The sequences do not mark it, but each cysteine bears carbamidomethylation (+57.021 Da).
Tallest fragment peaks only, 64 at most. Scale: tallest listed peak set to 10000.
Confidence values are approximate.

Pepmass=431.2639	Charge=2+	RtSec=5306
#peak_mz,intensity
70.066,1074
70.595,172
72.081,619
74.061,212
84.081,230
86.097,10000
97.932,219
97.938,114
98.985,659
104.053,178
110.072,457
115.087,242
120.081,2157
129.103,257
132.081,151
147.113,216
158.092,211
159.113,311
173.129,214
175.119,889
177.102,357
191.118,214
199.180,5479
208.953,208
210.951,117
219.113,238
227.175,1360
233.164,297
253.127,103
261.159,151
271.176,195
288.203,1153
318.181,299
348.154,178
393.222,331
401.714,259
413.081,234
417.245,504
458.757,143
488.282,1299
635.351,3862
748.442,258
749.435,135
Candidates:
- LLFAELR	99%
Molecular formula: C41H68N10O10
Theoretical neutral mass: 860.5120 Da
Matched intensity: 79%
Organism: Nematostella vectensis
Measured neutral mass: 860.513 Da
Residues the ladder does not order: none
Interpreted peaks:
imm L/I: 86.097
imm F: 120.081
y1-NH3: 158.092
y1: 175.119
int. FA-CO: 191.118
a2: 199.180
int. FA: 219.113
b2: 227.175
int. LF-CO: 233.164
int. LF: 261.159
y2-NH3: 271.176
y2: 288.203
y5++: 318.181
int. FAE: 348.154
y3: 417.245
y4: 488.282
y5: 635.351

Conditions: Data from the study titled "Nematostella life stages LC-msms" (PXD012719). Species: Nematostella vectensis. The protease here was trypsin. Which instrument and fragmentation? Q Exactive and HCD.